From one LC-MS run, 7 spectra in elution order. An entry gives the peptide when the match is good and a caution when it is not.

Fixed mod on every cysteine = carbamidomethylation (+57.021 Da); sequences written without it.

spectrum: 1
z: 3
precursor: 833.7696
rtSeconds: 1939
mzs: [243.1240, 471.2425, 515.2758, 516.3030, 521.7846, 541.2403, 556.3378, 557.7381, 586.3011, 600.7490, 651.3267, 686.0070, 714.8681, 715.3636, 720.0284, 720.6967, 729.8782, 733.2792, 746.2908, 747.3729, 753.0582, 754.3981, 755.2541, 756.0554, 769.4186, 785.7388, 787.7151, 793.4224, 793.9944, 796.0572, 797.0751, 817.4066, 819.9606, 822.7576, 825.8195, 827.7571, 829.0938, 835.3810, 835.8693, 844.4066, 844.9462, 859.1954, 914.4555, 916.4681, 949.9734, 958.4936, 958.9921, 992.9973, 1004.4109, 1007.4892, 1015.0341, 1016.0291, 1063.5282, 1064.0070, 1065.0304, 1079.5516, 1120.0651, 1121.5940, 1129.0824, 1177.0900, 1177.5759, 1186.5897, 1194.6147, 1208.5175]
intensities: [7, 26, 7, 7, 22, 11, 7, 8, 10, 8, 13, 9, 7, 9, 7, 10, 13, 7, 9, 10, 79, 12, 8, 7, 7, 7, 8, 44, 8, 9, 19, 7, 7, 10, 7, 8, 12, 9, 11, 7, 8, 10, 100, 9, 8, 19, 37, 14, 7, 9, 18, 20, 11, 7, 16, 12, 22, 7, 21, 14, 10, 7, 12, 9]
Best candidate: LEVEITKEEKEEKPEGDAALNK
Probability correct: 99%
Runners-up: n/a
Modifications: none
Calculated mass: 2498.2752 Da
Error: +4.7 ppm
Cleavages seen: 12 of 21
Neutral mass: 2498.287 Da
Interpreted peaks: y(9) at 914.46 | y(20) 3+ at 753.06 | b(13) 2+ at 793.42 | y(17) 2+ 13C at 958.99 | b(4) at 471.24 | y(10) 2+ at 521.78 | b(20) 2+ at 1120.07 | y(20) 2+ at 1129.08 | y(17) 2+ at 958.49 | y(18) 2+ at 1015.03 | b(21) 2+ at 1177.09 | y(19) 2+ at 1079.55 | b(19) 2+ at 1063.53 | y(11) 2+ at 586.30 | y(13) 2+ 13C at 715.36 | parent-H2O 3+ at 827.76 | y(17)-NH3 2+ at 949.97 | y(13) 2+ at 714.87 | y(8) at 817.41

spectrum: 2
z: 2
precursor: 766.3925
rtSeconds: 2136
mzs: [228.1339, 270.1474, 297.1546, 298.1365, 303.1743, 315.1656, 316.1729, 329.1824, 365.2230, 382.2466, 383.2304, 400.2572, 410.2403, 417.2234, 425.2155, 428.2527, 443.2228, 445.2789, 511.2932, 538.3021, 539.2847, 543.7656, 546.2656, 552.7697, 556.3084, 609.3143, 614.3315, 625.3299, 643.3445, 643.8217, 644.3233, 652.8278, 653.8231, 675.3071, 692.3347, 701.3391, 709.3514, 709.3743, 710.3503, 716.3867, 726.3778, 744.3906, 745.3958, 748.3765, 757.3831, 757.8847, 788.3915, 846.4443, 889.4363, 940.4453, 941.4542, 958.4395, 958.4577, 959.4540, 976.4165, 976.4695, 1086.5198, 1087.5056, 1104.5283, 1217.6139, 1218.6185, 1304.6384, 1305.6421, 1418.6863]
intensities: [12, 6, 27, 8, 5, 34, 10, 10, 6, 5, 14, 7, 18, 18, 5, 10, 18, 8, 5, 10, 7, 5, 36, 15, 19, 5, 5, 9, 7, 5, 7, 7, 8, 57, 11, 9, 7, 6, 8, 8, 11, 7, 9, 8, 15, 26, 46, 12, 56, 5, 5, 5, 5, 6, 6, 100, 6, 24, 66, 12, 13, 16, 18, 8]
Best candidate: INSLQSTLEENQR
Probability correct: 99%
Runners-up: n/a
Modifications: none
Calculated mass: 1530.7638 Da
Error: +4.3 ppm
Cleavages seen: 11 of 12
Neutral mass: 1530.770 Da
Interpreted peaks: y(8) at 976.47 | y(9) at 1104.53 | y(5) at 675.31 | y(7) at 889.44 | y(6) at 788.39 | y(4) at 546.27 | b(3) at 315.17 | b(3)-H2O at 297.15 | parent-NH3 2+ at 757.88 | y(9)-NH3 at 1087.51 | b(5) at 556.31 | y(3) at 417.22 | y(11) 13C at 1305.64 | b(4)-H2O at 410.24 | int(NSLQ) at 443.22 | y(11) at 1304.64 | y(9) 2+ at 552.77 | parent-H2O 2+ at 757.38 | y(10) 13C at 1218.62 | b(2) at 228.13 | y(10) at 1217.61 | b(7)-H2O at 726.38 | b(5)-H2O at 538.30 | int(SLQ) at 329.18 | b(4) at 428.25 | b(6)-H2O at 625.33 | y(12)-NH3 2+ at 701.34 | b(3)-NH3 at 298.14 | y(12) at 1418.69 | y(11)-NH3 2+ at 644.32 | y(11) 2+ at 652.83 | b(5)-NH3 at 539.28 | b(6) at 643.34 | b(7) at 744.39 | a(4) at 400.26 | y(8)-NH3 at 959.45 | y(9)-H2O at 1086.52 | y(11)-H2O 2+ at 643.82 | y(9)-H2O 2+ at 543.77 | y(10) 2+ at 609.31 | y(2) at 303.17 | y(8)-H2O at 958.46

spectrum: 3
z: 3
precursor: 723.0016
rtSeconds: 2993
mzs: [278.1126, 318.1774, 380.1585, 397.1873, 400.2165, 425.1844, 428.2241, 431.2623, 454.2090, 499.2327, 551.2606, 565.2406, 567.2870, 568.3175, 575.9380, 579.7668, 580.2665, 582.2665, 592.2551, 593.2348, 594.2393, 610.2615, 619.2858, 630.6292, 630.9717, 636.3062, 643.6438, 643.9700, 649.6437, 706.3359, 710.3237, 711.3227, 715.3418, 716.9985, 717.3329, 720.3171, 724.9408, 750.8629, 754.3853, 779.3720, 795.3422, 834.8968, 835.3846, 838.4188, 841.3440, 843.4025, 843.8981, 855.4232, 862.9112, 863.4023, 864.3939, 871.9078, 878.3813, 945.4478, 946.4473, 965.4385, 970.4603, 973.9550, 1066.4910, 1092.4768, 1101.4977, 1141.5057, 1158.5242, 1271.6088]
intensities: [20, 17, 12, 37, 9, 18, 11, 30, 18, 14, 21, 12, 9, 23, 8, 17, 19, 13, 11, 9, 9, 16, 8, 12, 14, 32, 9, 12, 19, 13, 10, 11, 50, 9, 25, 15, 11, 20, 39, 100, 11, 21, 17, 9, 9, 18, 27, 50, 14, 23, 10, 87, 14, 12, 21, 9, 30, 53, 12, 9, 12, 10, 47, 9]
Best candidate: GYGFGQGAGTLGMDTGEHLGNK
Probability correct: 99%
Runners-up: n/a
Modifications: none
Calculated mass: 2165.9800 Da
Error: +1.4 ppm
Cleavages seen: 17 of 21
Neutral mass: 2165.983 Da
Interpreted peaks: y(16) 2+ at 779.37 | y(18) 2+ at 871.91 | y(20) 2+ at 973.96 | y(8) at 855.42 | y(14) 2+ at 715.34 | y(11) at 1158.52 | y(7) at 754.39 | a(4) at 397.19 | y(12) 2+ at 636.31 | y(4) at 431.26 | y(9) at 970.46 | y(17) 2+ 13C at 843.90 | parent-NH3 3+ at 717.33 | y(5) at 568.32 | y(18)-NH3 2+ at 863.40 | y(10) 2+ at 551.26 | y(17)-NH3 2+ at 834.90 | y(15) 2+ at 750.86 | b(3) at 278.11 | y(11) 2+ 13C at 580.27 | y(20) 3+ at 649.64 | b(4) at 425.18 | y(17) 2+ at 843.40 | y(11) 2+ at 579.77 | y(3) at 318.18 | b(6) at 610.26 | b(8)-H2O at 720.32 | y(18)-H2O 2+ at 862.91 | b(10)-H2O at 878.38 | y(14)-H2O 2+ at 706.34 | a(6) at 582.27 | y(10) at 1101.50 | y(19) 3+ at 630.63 | b(12) at 1066.49 | y(19) 2+ at 945.45 | b(6)-H2O at 592.26 | y(8) 2+ at 428.22 | b(9) at 795.34 | y(11)-NH3 at 1141.51 | y(12) at 1271.61 | y(20)-NH3 2+ at 965.44 | y(8)-NH3 at 838.42 | parent-H2O 3+ at 717.00 | b(6)-NH3 at 593.23

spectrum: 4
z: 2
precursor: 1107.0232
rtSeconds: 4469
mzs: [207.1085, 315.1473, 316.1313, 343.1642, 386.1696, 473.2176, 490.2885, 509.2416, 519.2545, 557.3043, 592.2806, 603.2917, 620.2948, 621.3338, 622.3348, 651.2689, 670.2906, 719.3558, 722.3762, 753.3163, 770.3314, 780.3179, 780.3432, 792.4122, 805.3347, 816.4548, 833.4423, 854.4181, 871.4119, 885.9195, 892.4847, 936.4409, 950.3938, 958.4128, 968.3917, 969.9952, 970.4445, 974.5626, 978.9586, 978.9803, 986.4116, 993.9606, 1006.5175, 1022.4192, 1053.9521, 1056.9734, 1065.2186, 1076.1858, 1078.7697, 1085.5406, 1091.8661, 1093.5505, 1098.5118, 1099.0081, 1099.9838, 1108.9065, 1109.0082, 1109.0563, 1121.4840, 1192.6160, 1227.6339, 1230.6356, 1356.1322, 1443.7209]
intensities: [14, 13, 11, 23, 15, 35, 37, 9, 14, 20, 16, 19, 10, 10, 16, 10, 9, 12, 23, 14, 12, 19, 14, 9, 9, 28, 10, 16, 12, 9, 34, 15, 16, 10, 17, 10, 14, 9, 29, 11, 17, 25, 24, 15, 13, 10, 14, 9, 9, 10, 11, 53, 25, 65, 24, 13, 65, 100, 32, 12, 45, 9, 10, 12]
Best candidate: NIDYYTSEPAGADFIMHLR
Probability correct: 90%
Runners-up: n/a
Modifications: none
Calculated mass: 2212.0259 Da
Error: +2.7 ppm
Cleavages seen: 5 of 18
Neutral mass: 2212.032 Da
Interpreted peaks: y(11) at 1227.63 | y(6) at 816.45 | parent-NH3 2+ at 1098.51 | b(3) at 343.16 | b(8) at 986.41 | b(8)-H2O at 968.39 | y(15) 2+ at 854.42 | b(6)-NH3 at 753.32 | y(13) at 1443.72 | b(6) at 770.33 | b(5)-H2O at 651.27 | a(8) at 958.41

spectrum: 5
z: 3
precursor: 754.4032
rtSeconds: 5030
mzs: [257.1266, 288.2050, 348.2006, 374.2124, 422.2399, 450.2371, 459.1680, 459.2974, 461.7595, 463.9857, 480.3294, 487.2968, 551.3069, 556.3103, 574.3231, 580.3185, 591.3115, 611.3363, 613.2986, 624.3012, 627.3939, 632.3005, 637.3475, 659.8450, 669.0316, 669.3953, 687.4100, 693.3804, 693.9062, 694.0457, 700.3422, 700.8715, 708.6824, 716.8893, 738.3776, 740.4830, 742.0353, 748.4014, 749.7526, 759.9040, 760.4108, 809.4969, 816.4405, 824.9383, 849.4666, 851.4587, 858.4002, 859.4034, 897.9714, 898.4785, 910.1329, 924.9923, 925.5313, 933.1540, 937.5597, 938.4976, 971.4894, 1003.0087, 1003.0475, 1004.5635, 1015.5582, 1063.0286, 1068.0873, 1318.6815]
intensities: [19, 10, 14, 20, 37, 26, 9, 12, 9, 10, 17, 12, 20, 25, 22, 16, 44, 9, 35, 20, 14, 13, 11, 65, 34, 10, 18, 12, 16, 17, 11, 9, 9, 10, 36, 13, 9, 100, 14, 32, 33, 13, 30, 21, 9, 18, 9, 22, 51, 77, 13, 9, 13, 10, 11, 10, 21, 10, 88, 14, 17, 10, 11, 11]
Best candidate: QGAPIYISLPHLLYAADQYK
Probability correct: 90%
Runners-up: n/a
Modifications: none
Calculated mass: 2260.1892 Da
Error: -0.6 ppm
Cleavages seen: 8 of 19
Neutral mass: 2260.188 Da
Interpreted peaks: parent-H2O 3+ at 748.40 | y(17) 2+ at 1003.05 | y(15) 2+ 13C at 898.48 | y(11) 2+ at 659.85 | y(15) 2+ at 897.97 | b(6)-NH3 at 613.30 | y(17) 3+ at 669.03 | y(13) 2+ 13C at 760.41 | y(13) 2+ at 759.90 | y(14) 2+ at 816.44 | b(5)-NH3 at 450.24 | int(PIYIS) at 574.32 | y(8) at 971.49 | y(5) at 624.30 | b(3) at 257.13 | int(PIYISL) at 687.41 | b(11)-H2O 2+ at 580.32 | int(PIYI) at 487.30 | y(11) at 1318.68 | b(12)-NH3 2+ at 637.35 | y(7) at 858.40

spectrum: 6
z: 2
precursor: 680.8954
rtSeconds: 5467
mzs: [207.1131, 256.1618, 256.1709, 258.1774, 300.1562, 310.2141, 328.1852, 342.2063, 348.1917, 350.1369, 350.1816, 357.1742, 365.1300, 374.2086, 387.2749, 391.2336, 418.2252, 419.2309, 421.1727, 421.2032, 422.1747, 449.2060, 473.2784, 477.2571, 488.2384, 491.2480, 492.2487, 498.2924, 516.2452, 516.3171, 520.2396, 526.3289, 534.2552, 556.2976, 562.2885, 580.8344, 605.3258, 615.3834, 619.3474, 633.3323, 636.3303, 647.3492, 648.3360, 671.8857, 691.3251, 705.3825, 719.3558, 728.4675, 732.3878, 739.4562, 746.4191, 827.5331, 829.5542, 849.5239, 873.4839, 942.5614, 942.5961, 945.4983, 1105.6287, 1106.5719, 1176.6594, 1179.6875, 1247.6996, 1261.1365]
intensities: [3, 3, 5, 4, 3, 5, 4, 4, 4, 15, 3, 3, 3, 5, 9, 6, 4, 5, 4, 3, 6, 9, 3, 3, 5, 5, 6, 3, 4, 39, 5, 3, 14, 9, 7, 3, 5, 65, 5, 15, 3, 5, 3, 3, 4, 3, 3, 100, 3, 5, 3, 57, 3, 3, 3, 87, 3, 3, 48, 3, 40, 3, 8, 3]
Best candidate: LAAYDVLVELVR
Probability correct: 99%
Runners-up: n/a
Modifications: none
Calculated mass: 1359.7762 Da
Error: +0.0 ppm
Cleavages seen: 9 of 11
Neutral mass: 1359.776 Da
Interpreted peaks: y(6) at 728.47 | y(8) at 942.56 | y(5) at 615.38 | y(7) at 827.53 | y(9) at 1105.63 | y(10) at 1176.66 | y(4) at 516.32 | int(AYD) at 350.14 | b(6) at 633.33 | b(5) at 534.26 | int(AYDV) at 449.21 | y(3) at 387.27 | y(11) at 1247.70 | a(4) at 391.23 | b(4) at 419.23 | a(6) at 605.33 | int(YDVL) at 491.25 | int(AAYD) at 421.17 | int(DVL) at 328.19 | b(5)-H2O at 516.25 | parent-H2O 2+ at 671.89 | b(7) at 746.42 | b(3) at 256.16

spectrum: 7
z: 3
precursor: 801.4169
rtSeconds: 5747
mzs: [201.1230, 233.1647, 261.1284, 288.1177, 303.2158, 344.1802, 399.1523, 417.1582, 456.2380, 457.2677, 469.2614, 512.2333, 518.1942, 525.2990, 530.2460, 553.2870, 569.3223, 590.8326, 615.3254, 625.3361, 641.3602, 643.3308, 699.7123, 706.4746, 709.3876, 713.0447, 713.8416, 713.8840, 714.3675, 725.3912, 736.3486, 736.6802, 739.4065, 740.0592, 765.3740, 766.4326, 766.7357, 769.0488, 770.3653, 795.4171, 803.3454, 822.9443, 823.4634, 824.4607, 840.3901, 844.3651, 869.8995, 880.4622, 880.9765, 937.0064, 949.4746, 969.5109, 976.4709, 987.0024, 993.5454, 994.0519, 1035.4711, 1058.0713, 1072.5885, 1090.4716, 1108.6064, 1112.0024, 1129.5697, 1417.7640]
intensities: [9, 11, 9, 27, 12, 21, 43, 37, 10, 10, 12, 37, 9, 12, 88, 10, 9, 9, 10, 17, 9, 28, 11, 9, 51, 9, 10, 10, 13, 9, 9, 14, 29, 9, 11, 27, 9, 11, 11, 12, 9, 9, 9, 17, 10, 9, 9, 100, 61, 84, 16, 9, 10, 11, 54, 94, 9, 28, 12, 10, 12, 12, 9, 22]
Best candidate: DAETILHQHAIQGDITDIQRK
Probability correct: 80%
Runners-up: DATEILHQHAIQGDITDIQRK (10%)
The order of two neighbouring residues is in doubt.
Neutral mass: 2401.229 Da
Interpreted peaks for the first candidate: y(15) 2+ at 880.46 | y(17) 2+ 13C at 994.05 | b(5) at 530.25 | y(16) 2+ at 937.01 | y(17) 2+ at 993.55 | b(4)-H2O at 399.15 | b(4) at 417.16 | b(5)-H2O at 512.23 | b(6) at 643.33 | a(3) at 288.12 | int(ETI) at 344.18 | parent-H2O 3+ at 795.42 | y(19) 2+ at 1108.61 | y(2) at 303.22 | b(14) 2+ at 765.37 | b(11) 2+ at 615.33 | int(ETIL) at 457.27 | y(5)-H2O at 641.36

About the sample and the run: Sample origin: Adineta vaga. Conditions of this sample: material: whole animal soluble protein extract. The digesting enzyme was trypsin. Source instrument: timsTOF Pro.